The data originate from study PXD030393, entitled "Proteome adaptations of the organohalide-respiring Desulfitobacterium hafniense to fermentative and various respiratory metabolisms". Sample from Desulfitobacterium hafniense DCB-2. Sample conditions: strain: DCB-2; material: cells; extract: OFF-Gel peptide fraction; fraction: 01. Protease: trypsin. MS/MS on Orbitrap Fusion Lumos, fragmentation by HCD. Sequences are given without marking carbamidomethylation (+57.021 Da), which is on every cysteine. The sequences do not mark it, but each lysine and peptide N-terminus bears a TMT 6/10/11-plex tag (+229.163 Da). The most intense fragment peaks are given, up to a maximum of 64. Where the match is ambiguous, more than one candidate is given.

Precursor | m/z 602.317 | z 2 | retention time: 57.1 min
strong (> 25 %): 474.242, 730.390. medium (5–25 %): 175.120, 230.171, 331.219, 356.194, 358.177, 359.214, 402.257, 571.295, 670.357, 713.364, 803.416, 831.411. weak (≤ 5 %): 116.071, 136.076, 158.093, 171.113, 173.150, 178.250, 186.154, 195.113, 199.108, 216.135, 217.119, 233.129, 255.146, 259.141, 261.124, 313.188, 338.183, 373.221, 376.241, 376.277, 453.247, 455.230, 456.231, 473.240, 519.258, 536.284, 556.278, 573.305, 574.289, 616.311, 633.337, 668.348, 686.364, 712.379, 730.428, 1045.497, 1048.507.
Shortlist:
  EDPPYPTR (prob. 99%)
PTMs: only the fixed ones; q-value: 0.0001
Matched peaks:
175.120 → y1
373.221 → y3
536.284 → y4
633.337 → y5
730.390 → y6
359.214 → b1
474.242 → b2
571.295 → b3
668.348 → b4
831.411 → b5
158.093 → y1-NH3
259.141 → y2-NH3
356.194 → y3-NH3
519.258 → y4-NH3
616.311 → y5-NH3
712.379 → y6-H2O
713.364 → y6-NH3
456.231 → b2-H2O
331.219 → a1
803.416 → a5
171.113 → internal-PT-CO
195.113 → internal-PP
199.108 → internal-PT
233.129 → internal-PY-CO
261.124 → internal-PY
358.177 → internal-PPY
455.230 → internal-PPYP
556.278 → internal-PPYPT
136.076 → imm Y
230.171 → tag ion